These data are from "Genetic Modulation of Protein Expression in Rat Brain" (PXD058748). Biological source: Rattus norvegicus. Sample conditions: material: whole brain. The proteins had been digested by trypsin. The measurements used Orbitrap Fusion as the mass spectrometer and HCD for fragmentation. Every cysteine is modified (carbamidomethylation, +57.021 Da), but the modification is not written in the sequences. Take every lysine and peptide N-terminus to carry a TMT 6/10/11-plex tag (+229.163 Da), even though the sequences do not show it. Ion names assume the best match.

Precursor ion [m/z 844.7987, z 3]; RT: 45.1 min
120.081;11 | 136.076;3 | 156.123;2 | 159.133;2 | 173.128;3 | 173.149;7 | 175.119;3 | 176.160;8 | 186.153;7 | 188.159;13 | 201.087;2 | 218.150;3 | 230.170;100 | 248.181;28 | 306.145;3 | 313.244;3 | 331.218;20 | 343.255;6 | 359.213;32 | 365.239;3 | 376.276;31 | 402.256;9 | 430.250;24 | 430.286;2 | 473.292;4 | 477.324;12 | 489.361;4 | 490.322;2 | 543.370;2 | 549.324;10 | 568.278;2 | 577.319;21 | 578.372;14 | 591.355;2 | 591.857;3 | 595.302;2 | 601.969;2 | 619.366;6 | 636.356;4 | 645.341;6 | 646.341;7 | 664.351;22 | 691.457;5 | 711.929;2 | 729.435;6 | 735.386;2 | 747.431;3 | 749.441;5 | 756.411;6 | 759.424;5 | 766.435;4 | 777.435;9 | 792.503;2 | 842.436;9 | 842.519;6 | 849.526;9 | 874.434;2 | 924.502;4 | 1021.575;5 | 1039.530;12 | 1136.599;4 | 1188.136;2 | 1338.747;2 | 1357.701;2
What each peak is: y_1 (376.276); y_2 (477.324); y_3 (578.372); y_4 (691.457); y_5 (792.503); y_6 (849.526); y_8 (1021.575); y_9 (1136.599); y_10^2+ (747.431); b_1 (359.213); b_2 (430.250); b_3 (577.319); b_4 (664.351); b_5 (777.435); b_6 (924.502); b_7 (1039.530); b_9^2+ (756.411); b_11^2+ (842.436); b_4-18 (646.341); b_5-18 (759.424); a_1 (331.218); a_2 (402.256); a_3 (549.324); a_4 (636.356); a_5 (749.441); internal AFS (306.145); internal DK (473.292); internal DKDG (645.341); internal FDKD (735.386); imm(F) (120.081); intact tag (230.170)
Putative peptide: EAFSLFDKDGDGTITTK [99%]
Elemental formula: C105[13C]12H185N22[15N]3O36
Monoisotopic mass: 2531.3728 Da
Error: +0.6 ppm
Intensity explained: 73%
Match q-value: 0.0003